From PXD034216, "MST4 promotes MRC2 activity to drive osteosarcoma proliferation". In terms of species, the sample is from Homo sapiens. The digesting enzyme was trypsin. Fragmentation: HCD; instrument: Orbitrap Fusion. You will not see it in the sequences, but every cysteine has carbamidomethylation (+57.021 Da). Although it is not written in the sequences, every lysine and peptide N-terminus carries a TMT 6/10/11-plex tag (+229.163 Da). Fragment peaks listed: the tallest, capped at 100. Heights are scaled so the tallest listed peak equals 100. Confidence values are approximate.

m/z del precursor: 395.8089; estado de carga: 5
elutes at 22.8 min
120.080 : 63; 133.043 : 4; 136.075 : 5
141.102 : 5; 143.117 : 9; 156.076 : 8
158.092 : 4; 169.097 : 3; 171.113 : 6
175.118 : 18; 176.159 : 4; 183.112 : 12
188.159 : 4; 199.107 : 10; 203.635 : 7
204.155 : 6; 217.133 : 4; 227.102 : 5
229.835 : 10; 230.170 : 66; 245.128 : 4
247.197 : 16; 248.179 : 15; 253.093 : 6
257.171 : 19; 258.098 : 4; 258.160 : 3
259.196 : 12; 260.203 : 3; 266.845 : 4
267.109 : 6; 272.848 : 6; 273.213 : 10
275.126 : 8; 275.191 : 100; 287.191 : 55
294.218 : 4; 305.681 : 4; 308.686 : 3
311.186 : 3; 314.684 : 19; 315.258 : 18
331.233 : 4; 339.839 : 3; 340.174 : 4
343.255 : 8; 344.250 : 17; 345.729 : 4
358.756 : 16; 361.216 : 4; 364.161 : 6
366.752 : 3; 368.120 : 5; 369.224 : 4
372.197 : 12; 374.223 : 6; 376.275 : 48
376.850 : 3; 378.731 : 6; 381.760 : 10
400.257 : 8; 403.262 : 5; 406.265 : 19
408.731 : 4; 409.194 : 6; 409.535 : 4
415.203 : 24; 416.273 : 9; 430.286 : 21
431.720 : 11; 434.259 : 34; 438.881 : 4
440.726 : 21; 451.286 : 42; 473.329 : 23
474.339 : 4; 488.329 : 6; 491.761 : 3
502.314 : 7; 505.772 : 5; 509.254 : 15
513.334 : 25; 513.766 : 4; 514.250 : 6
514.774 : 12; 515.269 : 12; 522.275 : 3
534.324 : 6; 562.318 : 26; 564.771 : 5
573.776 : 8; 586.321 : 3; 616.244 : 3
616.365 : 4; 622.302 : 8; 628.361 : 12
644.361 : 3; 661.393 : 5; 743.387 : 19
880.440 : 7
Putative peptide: GFQVAPEHHN[Deamidated]DHK
How sure: 99%
PTMs: deamidation on N10
Chemical formula: C82[13C]8H133N23[15N]2O25
Calculated mass: 1974.0114 Da
Error: -1.6 ppm
Explained intensity: 53%
Backbone bonds with an ion: 12 of 12
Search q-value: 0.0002
Source protein: Cytoplasmic aconitate hydratase (ACO1, P21399)
Position in protein: 401-413
Taxon: Homo sapiens
Matched peaks: 376.275: y1, 513.334: y2, 257.171: y2²⁺, 628.361: y3, 314.684: y3²⁺, 743.387: y4, 372.197: y4²⁺, 880.440: y5, 440.726: y5²⁺, 509.254: y6²⁺, 339.839: y6³⁺, 573.776: y7²⁺, 622.302: y8²⁺, 415.203: y8³⁺, 438.881: y9³⁺, 287.191: b1, 434.259: b2, 562.318: b3, 305.681: y3-H2O²⁺, 431.720: y5-H2O²⁺, 564.771: y7-H2O²⁺, 644.361: b4-NH3, 259.196: a1, 406.265: a2, 534.324: a3, 141.102: AP-CO internal, 143.117: VA-CO internal, 169.097: AP internal, 171.113: VA internal, 199.107: PE-CO internal, 227.102: PE internal, 253.093: HN[Deamidated] internal, 267.109: EH internal, 275.126: HH internal, 364.161: PEH internal, 368.120: HN[Deamidated]D internal, 616.244: PEHHN[Deamidated] internal, 120.080: imm. F, 230.170: tag ion, 340.174: y6³⁺+i